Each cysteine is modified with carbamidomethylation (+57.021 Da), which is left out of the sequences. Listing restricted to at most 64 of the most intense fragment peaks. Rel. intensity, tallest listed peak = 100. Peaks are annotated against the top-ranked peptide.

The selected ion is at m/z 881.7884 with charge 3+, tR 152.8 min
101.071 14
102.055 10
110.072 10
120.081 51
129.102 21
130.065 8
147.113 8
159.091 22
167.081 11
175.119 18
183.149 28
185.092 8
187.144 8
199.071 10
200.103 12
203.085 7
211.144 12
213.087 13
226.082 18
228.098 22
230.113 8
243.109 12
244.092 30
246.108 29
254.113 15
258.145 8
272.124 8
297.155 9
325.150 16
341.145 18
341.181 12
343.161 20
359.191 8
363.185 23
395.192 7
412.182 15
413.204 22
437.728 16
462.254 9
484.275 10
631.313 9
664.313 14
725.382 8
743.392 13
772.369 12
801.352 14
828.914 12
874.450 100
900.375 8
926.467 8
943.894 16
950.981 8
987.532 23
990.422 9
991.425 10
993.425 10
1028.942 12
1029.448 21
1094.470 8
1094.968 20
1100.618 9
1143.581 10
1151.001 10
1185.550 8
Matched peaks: 147.113 is y1 +K | 363.185 is y3 +SE | 462.254 is y4 +V | 664.313 is y6 +SD | 874.450 is y8 +PI | 437.728 is y8(2+) | 987.532 is y9 +I | 1100.618 is y10 +L | 950.981 is y17(2+) | 246.108 is b3 +SGT | 359.191 is b4 +L | 743.392 is b8 | 129.102 is y1-H2O | 258.145 is y2-H2O | 228.098 is b3-H2O | 341.181 is b4-H2O | 725.382 is b8-H2O | 254.113 is int. PSS-H2O | 272.124 is int. PSS | 341.145 is int. PDQ | 412.182 is int. PDQA | 413.204 is int. SIPD | 101.071 is immonium Q | 102.055 is immonium E | 120.081 is immonium F
Call: SGTLPSSIPDQAFNQLIPISDVSEK
Reliability: 0.90
PTMs: none | Elemental formula: C116H187N29O41 | Calculated monoisotopic mass: 2642.3439 Da | Share of listed intensity explained: 49% | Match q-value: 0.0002 | From protein: Papilin (Bma-mig-6, A0A4E9FM26) | Residues: 1469-1493

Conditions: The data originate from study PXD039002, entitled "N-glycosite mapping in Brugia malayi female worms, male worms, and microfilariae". The sample was taken from Brugia malayi. Sample conditions: material: whole worms; time: adult male; treatment: PNGase F deglycosylation in 18O water; extract: total tryptic peptides (no enrichment). Peptides were produced with trypsin as the protease. Data acquired on Q Exactive.